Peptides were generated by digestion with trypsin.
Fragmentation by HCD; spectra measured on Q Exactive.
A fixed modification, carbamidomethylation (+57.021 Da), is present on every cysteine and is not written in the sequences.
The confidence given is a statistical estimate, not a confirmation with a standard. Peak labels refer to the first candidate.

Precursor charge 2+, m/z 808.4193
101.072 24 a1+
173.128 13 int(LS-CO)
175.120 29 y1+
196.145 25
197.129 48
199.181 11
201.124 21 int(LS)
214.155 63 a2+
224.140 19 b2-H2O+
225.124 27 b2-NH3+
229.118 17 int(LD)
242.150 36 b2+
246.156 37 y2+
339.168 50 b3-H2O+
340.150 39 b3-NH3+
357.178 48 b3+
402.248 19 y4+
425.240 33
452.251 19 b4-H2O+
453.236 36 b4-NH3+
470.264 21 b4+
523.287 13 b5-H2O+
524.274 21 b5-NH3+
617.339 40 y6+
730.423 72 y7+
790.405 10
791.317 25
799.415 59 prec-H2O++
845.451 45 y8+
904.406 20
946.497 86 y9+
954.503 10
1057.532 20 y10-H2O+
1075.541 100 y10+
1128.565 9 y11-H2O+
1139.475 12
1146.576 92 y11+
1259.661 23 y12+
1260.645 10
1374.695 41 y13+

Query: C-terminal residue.
R, that is, arginine.

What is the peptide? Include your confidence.
#1 QLDLAETDLSQGVAR - 0.99

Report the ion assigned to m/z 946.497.
m/z 946.497 is assigned as y9+, that is, the last 9 residues (TDLSQGVAR), charge 1+.

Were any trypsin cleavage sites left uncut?
Count: 0.